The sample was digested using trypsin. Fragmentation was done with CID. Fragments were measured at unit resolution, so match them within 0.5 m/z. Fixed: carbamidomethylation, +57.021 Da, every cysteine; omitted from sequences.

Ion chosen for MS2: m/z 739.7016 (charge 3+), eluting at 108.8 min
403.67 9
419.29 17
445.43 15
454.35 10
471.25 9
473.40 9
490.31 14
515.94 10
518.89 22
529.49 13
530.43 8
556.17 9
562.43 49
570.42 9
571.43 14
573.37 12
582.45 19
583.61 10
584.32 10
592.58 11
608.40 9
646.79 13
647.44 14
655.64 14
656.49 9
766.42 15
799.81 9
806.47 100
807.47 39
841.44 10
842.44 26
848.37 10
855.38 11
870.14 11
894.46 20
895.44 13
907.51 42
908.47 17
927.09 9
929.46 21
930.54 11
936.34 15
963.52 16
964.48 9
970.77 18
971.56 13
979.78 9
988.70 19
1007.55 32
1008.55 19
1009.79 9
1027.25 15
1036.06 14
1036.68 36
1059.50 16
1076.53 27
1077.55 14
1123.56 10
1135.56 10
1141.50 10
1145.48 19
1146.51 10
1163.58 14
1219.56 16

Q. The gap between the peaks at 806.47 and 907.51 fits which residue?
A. They sit 101.04 apart, and that matches threonine (T) (residue mass 101.05).

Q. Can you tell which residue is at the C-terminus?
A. The residue is lysine (K).

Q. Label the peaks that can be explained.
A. 806.47 -> y(7), 562.43 -> y(10)-H2O++, 907.51 -> y(8), 807.47 -> y(7) M+1, 1076.53 -> b(10), 842.44 -> b(8), 929.46 -> b(9), 582.45 -> b(11)++, 908.47 -> y(8) M+1, 1036.06 -> b(19)++, 1077.55 -> b(10) M+1, 571.43 -> y(10)++, 1163.58 -> b(11), 930.54 -> b(9) M+1, 1141.50 -> y(10), 608.40 -> y(5), 927.09 -> b(17)-H2O++

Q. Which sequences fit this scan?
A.
1. LSGRIDAESFSM[+15.9949]TPTFNSLK - almost certain